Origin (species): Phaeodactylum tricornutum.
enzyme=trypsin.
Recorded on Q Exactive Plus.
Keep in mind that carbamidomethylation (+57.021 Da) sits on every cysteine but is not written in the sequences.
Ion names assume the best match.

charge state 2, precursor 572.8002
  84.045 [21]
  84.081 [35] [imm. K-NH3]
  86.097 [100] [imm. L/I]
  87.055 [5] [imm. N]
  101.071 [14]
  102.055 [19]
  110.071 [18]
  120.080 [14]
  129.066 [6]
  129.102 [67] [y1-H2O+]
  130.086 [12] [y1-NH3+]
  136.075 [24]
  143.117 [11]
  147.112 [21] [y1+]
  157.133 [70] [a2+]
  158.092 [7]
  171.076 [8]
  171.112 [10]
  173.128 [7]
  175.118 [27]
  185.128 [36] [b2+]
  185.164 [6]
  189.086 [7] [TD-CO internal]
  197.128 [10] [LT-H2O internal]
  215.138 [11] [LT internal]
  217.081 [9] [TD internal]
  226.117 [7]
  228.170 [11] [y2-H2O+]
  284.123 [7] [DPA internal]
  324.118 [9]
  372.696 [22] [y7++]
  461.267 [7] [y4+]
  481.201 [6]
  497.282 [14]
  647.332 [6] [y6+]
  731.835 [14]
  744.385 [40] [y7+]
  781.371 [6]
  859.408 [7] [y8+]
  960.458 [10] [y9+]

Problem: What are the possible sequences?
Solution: ALTDPADNTVK
Assignment confidence: fairly high, 90%

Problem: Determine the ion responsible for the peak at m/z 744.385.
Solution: The signal at m/z 744.385 is annotated y7+: the last 7 residues (PADNTVK), charge 1+.